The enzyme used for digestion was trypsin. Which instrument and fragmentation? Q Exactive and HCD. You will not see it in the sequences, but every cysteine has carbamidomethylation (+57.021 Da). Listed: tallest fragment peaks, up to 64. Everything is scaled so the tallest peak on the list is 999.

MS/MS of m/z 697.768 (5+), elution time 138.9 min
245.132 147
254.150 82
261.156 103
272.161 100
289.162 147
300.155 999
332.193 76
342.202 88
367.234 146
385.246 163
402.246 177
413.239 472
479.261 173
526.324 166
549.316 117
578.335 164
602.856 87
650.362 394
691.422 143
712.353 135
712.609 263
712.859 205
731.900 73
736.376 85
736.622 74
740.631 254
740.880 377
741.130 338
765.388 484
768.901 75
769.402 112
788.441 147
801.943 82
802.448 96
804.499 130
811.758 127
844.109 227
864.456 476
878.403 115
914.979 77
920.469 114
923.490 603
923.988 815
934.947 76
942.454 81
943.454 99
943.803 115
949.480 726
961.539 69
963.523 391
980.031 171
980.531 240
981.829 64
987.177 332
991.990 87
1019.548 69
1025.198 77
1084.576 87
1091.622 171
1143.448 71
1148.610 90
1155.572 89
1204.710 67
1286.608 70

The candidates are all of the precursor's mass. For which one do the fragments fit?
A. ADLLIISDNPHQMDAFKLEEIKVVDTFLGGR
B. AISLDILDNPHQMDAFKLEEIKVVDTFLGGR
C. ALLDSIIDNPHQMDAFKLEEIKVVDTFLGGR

Best fit: A

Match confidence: 0.99
Assigned peaks:
289.16 y3
402.25 y4
549.32 y5
650.36 y6
765.39 y7
864.46 y8
963.52 y9
1091.62 y10
1204.71 y11
602.86 y11++
731.90 y13++
788.44 y14++
961.54 y17++
1084.58 y19++
1148.61 y20++
811.76 y21+++
844.11 y22+++
920.47 y24+++
949.48 y25+++
987.18 y26+++
300.16 b3
413.24 b4
526.32 b5
272.16 a3
385.25 a4
342.20 internal DLL